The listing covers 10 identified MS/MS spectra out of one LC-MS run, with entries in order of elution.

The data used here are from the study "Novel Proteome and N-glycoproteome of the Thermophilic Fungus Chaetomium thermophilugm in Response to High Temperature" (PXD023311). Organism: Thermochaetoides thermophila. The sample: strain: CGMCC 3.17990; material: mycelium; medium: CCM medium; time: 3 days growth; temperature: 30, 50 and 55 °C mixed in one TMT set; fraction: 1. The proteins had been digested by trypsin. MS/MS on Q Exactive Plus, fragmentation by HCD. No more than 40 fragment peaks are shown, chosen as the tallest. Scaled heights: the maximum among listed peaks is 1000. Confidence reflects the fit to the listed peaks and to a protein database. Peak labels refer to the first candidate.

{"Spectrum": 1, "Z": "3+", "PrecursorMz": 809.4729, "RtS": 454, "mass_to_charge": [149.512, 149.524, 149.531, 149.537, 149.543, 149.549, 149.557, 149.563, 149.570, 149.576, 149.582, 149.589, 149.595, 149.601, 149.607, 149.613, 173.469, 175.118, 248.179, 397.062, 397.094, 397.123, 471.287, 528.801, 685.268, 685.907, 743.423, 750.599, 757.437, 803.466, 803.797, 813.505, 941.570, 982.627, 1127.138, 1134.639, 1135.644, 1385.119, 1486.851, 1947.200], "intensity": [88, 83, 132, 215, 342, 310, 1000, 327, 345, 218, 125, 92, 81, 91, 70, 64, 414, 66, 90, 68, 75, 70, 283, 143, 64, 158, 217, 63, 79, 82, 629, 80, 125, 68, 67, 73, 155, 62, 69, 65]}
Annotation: y1 +R (175.118); y5 (813.505); y7 +GA (941.570); y7²⁺ (471.287); y8²⁺ +D (528.801); b9²⁺ (685.907); b10²⁺ +D (743.423); prec-H2O³⁺ (803.466); prec-NH3³⁺ (803.797)
Plausible peptides:
1. (tmt)-K(tmt)RPASSAVDDGAPPSK(tmt)R	90%
Calculated mass: 2425.4010 Da
Intensity explained: 26%
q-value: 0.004

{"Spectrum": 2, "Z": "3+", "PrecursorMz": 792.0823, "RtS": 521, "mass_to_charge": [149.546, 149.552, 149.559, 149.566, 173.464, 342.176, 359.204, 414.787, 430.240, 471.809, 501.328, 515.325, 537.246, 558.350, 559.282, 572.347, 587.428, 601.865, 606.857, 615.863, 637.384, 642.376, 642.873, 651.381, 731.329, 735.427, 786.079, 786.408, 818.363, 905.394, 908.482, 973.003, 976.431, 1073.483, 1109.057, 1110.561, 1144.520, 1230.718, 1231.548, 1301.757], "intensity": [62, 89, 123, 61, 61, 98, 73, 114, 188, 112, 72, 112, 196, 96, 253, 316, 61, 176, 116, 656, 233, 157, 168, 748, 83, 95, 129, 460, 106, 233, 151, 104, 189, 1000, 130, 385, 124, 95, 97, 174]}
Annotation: y3 +PSR (359.204); y4 +A (430.240); y5 +E (559.282); y7 +GD (731.329); y8 +S (818.363); y9 +S (905.394); y10 +A (976.431); y11 +P (1073.483); y11²⁺ (537.246); y12 +A (1144.520); y13 +S (1231.548); b1 +(tmt)-K(tmt) (587.428); b3²⁺ +LQ (414.787); b4²⁺ +N (471.809); b5²⁺ +S (515.325); b6²⁺ +N (572.347); b7 +S (1230.718); b7²⁺ (615.863); b8 +A (1301.757); b8²⁺ (651.381); b10²⁺ +PA (735.427); b14²⁺ (908.482); b15²⁺ +E (973.003); y3-NH3 (342.176); b7-H2O²⁺ (606.857); b8-H2O²⁺ (642.376); b8-NH3²⁺ (642.873); prec-H2O³⁺ (786.079); prec-NH3³⁺ (786.408)
Plausible peptides:
1. (tmt)-K(tmt)LQNSNSAPASSGDEAPSR	99%
Calculated mass: 2373.2290 Da
Intensity explained: 81%
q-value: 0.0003

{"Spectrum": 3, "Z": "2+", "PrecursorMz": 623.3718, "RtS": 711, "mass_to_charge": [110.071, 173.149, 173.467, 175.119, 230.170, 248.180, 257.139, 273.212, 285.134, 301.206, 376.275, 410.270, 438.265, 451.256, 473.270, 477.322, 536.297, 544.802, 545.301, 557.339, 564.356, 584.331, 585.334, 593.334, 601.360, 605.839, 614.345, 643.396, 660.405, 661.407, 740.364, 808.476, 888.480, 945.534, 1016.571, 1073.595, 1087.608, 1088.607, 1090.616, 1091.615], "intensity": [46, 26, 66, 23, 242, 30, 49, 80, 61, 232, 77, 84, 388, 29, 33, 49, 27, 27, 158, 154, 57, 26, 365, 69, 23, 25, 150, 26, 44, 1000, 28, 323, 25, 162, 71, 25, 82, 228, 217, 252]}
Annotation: y1 +K(tmt) (376.275); y2 +T (477.322); y3 +S (564.356); y4 +P (661.407); y5 +F (808.476); y6 +H (945.534); y6²⁺ (473.270); b1 +(tmt)-A (301.206); b2 +H (438.265); b3 +F (585.334); y4-H2O (643.396); a1 (273.212); a2 (410.270); a3 (557.339); int HF-CO (257.139); int HF (285.134); Imm-H (110.071); intact tag (230.170)
Plausible peptides:
1. (tmt)-AHFPSTK(tmt)	99%
Calculated mass: 1244.7283 Da
Intensity explained: 68%
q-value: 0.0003

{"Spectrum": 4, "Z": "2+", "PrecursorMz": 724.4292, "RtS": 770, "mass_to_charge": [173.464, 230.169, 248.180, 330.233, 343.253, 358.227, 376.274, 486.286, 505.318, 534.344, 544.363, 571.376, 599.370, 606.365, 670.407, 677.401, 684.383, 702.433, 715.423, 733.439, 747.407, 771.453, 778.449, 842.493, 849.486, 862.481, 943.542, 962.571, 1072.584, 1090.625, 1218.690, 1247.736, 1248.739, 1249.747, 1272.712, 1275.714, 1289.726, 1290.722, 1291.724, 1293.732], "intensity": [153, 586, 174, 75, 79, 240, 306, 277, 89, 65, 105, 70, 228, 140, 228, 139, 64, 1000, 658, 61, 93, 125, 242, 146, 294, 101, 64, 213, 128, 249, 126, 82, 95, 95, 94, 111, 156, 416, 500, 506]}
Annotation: y1 +K(tmt) (376.274); y2 +E (505.318); y3 +T (606.365); y4 +A (677.401); y5 +T (778.449); y6 +A (849.486); y7 +L (962.571); y8 +Q (1090.625); b1 +(tmt)-Q (358.227); b2 +Q (486.286); b3 +L (599.370); b4 +A (670.407); b5 +T (771.453); b6 +A (842.493); b7 +T (943.542); b8 +E (1072.584); a1 (330.233); a3 (571.376); prec-H2O²⁺ (715.423); intact tag (230.169)
Plausible peptides:
1. (tmt)-QQLATATEK(tmt)	99%
Calculated mass: 1446.8448 Da
Intensity explained: 52%
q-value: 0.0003

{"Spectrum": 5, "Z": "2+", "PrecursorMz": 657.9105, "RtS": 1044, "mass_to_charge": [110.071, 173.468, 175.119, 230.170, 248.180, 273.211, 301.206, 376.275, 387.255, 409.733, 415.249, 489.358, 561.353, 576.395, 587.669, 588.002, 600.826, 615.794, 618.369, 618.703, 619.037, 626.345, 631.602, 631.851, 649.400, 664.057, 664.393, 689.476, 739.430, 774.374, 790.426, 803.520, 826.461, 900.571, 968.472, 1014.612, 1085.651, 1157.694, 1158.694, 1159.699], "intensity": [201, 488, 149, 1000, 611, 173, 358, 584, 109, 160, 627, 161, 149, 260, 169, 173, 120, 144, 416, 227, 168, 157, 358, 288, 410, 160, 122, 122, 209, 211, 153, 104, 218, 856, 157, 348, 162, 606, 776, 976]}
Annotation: y1 +K(tmt) (376.275); y2 +L (489.358); y3 +S (576.395); y4 +L (689.476); y5 +N (803.520); y6 +P (900.571); y7 +N (1014.612); b1 +(tmt)-A (301.206); b2 +N (415.249); b4 +PN (626.345); b5 +L (739.430); b6 +S (826.461); a1 (273.211); a2 (387.255); prec-NH3²⁺ (649.400); intact tag (230.170)
Plausible peptides:
1. (tmt)-ANPNLSLK(tmt)	99%
Calculated mass: 1313.8073 Da
Intensity explained: 44%
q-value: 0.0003

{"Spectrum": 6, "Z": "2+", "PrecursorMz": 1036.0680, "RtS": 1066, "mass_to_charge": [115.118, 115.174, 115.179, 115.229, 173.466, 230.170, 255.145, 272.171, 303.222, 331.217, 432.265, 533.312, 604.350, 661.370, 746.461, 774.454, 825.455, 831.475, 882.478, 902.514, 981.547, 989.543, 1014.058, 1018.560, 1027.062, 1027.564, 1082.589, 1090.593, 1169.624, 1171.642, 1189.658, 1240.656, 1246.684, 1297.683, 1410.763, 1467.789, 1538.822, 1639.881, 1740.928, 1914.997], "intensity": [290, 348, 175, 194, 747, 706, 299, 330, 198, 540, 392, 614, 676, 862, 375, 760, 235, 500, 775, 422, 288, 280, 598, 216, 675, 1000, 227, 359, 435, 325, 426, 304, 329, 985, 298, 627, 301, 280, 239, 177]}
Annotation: y2 +PR (272.171); y7 (825.455); y8 +G (882.478); y9 +V (981.547); y10 +T (1082.589); y11 +S (1169.624); y12 +A (1240.656); y13 +G (1297.683); y14 +L (1410.763); y15 +G (1467.789); y16 +A (1538.822); y17 +T (1639.881); y18 +T (1740.928); b1 +(tmt)-T (331.217); b2 +T (432.265); b3 +T (533.312); b4 +A (604.350); b5 +G (661.370); b6 +L (774.454); b7 +G (831.475); b8 +A (902.514); b9 +S (989.543); b10 +T (1090.593); b11 +V (1189.658); b12 +G (1246.684); y2-NH3 (255.145); b11-H2O (1171.642); a1 (303.222); a6 (746.461); prec-H2O²⁺ (1027.062); prec-NH3²⁺ (1027.564); intact tag (230.170)
Plausible peptides:
1. (tmt)-TTTAGLGASTVGPQSQLPR	99%
Calculated mass: 2070.1272 Da
Intensity explained: 85%
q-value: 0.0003

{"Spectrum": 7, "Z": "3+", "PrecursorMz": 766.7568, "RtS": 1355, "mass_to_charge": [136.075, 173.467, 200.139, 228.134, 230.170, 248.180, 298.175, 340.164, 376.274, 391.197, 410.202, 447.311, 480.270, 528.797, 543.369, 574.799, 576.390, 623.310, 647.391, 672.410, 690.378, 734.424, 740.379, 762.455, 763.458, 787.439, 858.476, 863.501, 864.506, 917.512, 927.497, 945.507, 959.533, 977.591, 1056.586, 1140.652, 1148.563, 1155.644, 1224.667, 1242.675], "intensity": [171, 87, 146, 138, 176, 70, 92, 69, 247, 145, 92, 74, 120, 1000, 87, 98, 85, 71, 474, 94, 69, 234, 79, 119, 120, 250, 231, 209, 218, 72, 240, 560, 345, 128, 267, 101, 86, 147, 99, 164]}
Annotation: y1 +K(tmt) (376.274); y4 +PSS (647.391); y5 +S (734.424); y7 +PQ (959.533); y7²⁺ (480.270); y8 +P (1056.586); y8²⁺ (528.797); b3 +(tmt)-SII (543.369); b4 +E (672.410); b5 +D (787.439); b6 +A (858.476); b7 +S (945.507); b9 +PI (1155.644); b10 +S (1242.675); b7-H2O (927.497); b10-H2O (1224.667); a7 (917.512); int SPI (298.175); int SPPQ (410.202); intact tag (230.170)
Plausible peptides:
1. (tmt)-SIIEDASPISPPQSPSSK(tmt)	99%
Calculated mass: 2297.2520 Da
Intensity explained: 69%
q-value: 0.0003

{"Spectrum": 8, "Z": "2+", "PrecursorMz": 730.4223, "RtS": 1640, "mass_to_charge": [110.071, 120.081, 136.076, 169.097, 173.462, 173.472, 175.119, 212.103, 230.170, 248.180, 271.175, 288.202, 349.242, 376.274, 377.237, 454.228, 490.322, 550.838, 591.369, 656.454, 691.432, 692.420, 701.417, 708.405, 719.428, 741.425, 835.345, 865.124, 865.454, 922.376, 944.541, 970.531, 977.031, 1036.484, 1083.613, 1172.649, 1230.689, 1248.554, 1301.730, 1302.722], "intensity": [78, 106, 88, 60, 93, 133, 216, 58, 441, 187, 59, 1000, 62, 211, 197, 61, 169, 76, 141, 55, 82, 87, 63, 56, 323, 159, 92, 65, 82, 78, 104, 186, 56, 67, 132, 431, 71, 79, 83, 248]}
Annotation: y1 +R (175.119); y2 +I (288.202); y7 (741.425); y9 +TQ (970.531); y10 +L (1083.613); b1 +(tmt)-F (377.237); b2 +L (490.322); b3 +T (591.369); b4 +Q (719.428); b7 +PGA (944.541); b9 +LD (1172.649); y2-NH3 (271.175); b4-H2O (701.417); a1 (349.242); a4 (691.432); int PGALD (454.228); Imm-F (120.081); intact tag (230.170)
Plausible peptides:
1. (tmt)-FLTQPGALDIR	99%
Calculated mass: 1458.8398 Da
Intensity explained: 65%
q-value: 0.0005

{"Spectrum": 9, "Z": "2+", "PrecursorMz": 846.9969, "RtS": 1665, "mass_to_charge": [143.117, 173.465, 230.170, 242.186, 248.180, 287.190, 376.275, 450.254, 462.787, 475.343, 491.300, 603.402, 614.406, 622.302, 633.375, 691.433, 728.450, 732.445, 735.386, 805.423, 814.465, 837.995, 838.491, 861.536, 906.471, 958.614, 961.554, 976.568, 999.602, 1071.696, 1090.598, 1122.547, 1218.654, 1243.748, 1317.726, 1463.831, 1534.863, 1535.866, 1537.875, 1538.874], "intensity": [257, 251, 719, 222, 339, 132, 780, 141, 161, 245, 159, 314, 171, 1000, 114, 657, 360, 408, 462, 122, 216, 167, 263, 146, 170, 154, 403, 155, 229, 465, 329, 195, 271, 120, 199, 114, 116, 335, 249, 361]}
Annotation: y1 +K(tmt) (376.275); y2 +V (475.343); y3 +Q (603.402); y4 +E (732.445); y6 +II (958.614); y7 +L (1071.696); y9 +GD (1243.748); b1 +(tmt)-G (287.190); b2 +Y (450.254); b4 +GD (622.302); b5 +L (735.386); b7 +II (961.554); b8 +E (1090.598); b9 +Q (1218.654); b10 +V (1317.726); prec-H2O²⁺ (837.995); prec-NH3²⁺ (838.491); intact tag (230.170)
Plausible peptides:
1. (tmt)-GYGDLIIEQVK(tmt)	99%
Calculated mass: 1691.9864 Da
Intensity explained: 56%
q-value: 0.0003

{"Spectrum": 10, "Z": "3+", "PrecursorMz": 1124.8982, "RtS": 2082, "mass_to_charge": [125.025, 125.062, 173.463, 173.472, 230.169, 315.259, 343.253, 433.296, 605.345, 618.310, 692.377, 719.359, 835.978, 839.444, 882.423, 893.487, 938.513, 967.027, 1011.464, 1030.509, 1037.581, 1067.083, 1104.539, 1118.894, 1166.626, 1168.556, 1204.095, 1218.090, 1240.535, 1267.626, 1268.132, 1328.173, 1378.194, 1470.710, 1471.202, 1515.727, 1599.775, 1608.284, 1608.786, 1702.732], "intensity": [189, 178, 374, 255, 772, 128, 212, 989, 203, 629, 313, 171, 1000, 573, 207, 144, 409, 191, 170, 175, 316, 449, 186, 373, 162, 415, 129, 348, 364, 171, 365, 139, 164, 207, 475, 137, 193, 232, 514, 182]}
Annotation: y2 +GK(tmt) (433.296); y4 +GD (605.345); y5 +S (692.377); y6 +F (839.444); y7 +V (938.513); y8 +V (1037.581); y9 +E (1166.626); y11²⁺ +K(tmt)F (835.978); y12²⁺ +D (893.487); y13²⁺ +F (967.027); y15²⁺ +SI (1067.083); y20²⁺ (1378.194); y22²⁺ +C(cam)D (1515.727); b1 +(tmt)-L (343.253); b3 +C(cam)D (618.310); b4 +T (719.359); b5 +Y (882.423); b6 +E (1011.464); b8 +ND (1240.535); b12 (1702.732); b13²⁺ +K(tmt) (1030.509); b15²⁺ +FE (1168.556); b16²⁺ +V (1218.090); b17²⁺ +V (1267.626); b21²⁺ (1470.710); a1 (315.259); prec-H2O³⁺ (1118.894); intact tag (230.169); b17²⁺ M+1 (1268.132); b21²⁺ M+1 (1471.202)
Plausible peptides:
1. (tmt)-LC(cam)DTYENDSIFDK(tmt)FEVVFSGDGK(tmt)	99%
Calculated mass: 3371.6840 Da
Intensity explained: 81%
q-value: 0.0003